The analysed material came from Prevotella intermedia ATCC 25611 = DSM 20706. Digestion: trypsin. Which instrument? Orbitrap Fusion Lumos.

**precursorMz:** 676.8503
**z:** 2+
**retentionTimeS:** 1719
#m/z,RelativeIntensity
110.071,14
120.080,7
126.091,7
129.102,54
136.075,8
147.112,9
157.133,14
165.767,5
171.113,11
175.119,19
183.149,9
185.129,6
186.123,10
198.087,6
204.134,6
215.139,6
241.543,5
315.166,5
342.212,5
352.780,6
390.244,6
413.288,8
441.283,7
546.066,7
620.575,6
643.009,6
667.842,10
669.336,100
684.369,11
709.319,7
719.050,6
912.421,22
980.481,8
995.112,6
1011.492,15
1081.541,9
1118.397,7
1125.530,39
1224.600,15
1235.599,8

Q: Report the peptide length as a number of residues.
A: 11 amino acid residues.

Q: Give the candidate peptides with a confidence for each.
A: KVNVQDPYSFR [confident]

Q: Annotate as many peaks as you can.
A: 120.080 -> imm(F), 136.075 -> imm(Y), 175.119 -> y1, 342.212 -> b3, 413.288 -> a4, 441.283 -> b4, 667.842 -> parent-H2O++, 669.336 -> y5, 684.369 -> b6, 912.421 -> y7, 1011.492 -> y8, 1125.530 -> y9, 1224.600 -> y10

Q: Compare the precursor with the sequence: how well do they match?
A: The computed m/z is 676.8515; the error is therefore -1.8 ppm.